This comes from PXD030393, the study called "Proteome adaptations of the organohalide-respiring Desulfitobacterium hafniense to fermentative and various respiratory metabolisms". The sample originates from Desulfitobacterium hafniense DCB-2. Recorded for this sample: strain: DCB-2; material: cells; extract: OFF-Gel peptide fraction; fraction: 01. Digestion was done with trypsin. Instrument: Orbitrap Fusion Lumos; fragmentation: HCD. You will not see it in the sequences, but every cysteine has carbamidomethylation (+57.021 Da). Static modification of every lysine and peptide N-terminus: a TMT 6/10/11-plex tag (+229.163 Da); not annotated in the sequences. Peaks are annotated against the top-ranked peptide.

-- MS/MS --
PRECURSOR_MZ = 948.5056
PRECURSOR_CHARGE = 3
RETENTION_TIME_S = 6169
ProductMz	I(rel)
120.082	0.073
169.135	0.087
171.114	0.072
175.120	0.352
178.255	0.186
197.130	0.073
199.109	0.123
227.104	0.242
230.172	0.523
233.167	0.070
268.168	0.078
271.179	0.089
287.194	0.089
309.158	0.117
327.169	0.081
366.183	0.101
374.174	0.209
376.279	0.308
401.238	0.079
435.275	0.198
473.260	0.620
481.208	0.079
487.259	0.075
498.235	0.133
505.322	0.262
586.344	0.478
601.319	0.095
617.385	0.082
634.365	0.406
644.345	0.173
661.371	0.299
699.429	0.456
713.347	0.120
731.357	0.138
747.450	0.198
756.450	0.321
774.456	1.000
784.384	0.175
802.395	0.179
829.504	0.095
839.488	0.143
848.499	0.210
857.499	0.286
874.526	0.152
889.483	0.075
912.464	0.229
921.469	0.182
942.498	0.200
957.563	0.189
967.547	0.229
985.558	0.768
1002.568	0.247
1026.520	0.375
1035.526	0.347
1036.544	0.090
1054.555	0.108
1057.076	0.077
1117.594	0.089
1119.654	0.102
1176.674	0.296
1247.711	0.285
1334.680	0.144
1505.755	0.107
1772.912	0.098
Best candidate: unidentified